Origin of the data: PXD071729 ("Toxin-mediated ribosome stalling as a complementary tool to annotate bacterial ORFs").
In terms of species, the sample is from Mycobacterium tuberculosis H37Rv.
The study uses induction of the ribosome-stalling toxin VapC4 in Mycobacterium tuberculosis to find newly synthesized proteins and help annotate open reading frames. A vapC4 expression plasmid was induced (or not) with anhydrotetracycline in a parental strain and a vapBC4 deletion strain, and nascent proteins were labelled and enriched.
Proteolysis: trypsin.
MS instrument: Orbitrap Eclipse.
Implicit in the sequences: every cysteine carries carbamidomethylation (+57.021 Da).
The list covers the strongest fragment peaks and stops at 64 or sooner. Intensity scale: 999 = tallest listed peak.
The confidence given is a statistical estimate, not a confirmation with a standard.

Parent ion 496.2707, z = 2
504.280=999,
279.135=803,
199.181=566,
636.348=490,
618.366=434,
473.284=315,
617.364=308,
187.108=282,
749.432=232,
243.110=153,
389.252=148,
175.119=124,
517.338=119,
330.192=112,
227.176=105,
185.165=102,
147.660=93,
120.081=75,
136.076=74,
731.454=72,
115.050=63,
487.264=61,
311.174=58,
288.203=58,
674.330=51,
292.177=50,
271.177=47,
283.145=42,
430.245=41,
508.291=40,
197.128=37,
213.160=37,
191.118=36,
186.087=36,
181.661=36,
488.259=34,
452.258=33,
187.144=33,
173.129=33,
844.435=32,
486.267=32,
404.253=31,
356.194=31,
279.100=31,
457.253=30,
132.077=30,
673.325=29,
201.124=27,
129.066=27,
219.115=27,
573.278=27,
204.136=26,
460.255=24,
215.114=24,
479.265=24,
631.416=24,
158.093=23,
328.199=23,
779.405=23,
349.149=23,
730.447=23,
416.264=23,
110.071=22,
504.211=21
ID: GGQLYGQLR
Assignment confidence: almost certain
Modified residues: none; Molecular formula: C43H70N14O13; Calculated monoisotopic mass: 990.5247 Da; Precursor mass error: +2.2 ppm; Share of listed intensity explained: 25%; Bonds covered: 7 of 8; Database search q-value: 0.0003; Source protein: Conserved protein (Rv2315c, P71897); Residues: 431-439; Measured neutral mass: 990.527 Da; Order taken from the database: none
Peaks accounted for: 115.050 (b2) | 136.076 (Y immonium) | 158.093 (y1-NH3) | 175.119 (y1) | 215.114 (a3) | 243.110 (b3) | 271.177 (y2-NH3) | 288.203 (y2) | 328.199 (a4) | 349.149 (int YGQ) | 356.194 (b4) | 416.264 (y3) | 473.284 (y4) | 487.264 (p-H2O++) | 636.348 (y5) | 749.432 (y6)